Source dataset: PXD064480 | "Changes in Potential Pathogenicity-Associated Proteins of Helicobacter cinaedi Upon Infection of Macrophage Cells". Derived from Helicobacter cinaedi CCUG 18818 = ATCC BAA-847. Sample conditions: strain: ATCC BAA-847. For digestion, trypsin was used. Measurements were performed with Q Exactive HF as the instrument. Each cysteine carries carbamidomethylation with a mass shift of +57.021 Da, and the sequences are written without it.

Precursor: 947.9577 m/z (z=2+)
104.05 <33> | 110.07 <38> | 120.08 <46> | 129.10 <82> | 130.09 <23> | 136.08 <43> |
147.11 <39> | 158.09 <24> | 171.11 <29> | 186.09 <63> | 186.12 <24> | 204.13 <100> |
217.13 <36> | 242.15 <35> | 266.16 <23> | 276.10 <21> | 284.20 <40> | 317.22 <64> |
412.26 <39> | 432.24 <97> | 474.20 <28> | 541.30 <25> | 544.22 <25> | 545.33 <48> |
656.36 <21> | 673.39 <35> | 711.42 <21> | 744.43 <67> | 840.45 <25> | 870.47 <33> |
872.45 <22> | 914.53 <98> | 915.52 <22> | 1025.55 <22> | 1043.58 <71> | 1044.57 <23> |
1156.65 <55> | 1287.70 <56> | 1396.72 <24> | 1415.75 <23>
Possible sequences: {"GGMSM[Oxidation]GAMLEGLAQIDIGK": 0.70, "GGM[Oxidation]SMGAMLEGLAQIDIGK": 0.30}
The peaks do not settle the modification site.
Fragment matches for the leading candidate:
y1: 147.11
y2: 204.13
y3: 317.22
y4: 432.24
y5: 545.33
y6: 673.39
y7: 744.43
y9: 914.53
y10: 1043.58
y11: 1156.65
y12: 1287.70
y14: 1415.75
y1-H2O: 129.10
y1-NH3: 130.09
y2-H2O: 186.12
y6-NH3: 656.36
y10-H2O: 1025.55
b7-CH4SO: 544.22
internal GL: 171.11
internal QI: 242.15
internal GMS: 276.10
Imm-M: 104.05